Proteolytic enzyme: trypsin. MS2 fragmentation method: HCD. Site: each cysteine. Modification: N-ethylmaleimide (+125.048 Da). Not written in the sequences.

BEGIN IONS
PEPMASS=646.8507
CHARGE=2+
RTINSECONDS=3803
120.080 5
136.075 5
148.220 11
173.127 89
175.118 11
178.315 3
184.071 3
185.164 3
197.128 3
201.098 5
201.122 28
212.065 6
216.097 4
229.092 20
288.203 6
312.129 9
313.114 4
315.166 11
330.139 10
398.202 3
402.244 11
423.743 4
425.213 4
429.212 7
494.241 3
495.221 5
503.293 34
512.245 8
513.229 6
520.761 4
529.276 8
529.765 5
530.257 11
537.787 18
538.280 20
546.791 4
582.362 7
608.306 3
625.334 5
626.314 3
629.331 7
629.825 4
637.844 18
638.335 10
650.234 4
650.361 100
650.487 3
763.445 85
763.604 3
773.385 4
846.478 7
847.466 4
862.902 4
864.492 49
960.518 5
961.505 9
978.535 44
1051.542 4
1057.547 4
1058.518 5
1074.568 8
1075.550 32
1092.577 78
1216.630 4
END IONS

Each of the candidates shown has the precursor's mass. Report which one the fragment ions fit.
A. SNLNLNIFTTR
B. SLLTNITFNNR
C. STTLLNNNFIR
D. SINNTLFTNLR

D, which is SINNTLFTNLR. The number of matched b and y ions is 5 for A, 4 for B, 2 for C and 14 for D.

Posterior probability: 0.99
Fragment matches: F immonium (120.080), a2 (173.127), y1 (175.118), int NN-CO (201.098), b2 (201.122), int NT (216.097), int NN (229.092), y2 (288.203), int NNT-H2O (312.129), b3 (315.166), int NNT (330.139), y3 (402.244), y7-H2O^2 (423.743), b4 (429.212), y4 (503.293), b5-H2O (512.245), b5-NH3 (513.229), b5 (530.257), y9-H2O^2 (537.787), y9-NH3^2 (538.280), y9^2 (546.791), b6-H2O (625.334), b6-NH3 (626.314), precursor-H2O^2 (637.844), precursor-NH3^2 (638.335), y5 (650.361), y6 (763.445), b7-NH3 (773.385), y7-H2O (846.478), y7-NH3 (847.466), y7 (864.492), y8-H2O (960.518), y8-NH3 (961.505), y8 (978.535), y9-H2O (1074.568), y9-NH3 (1075.550), y9 (1092.577)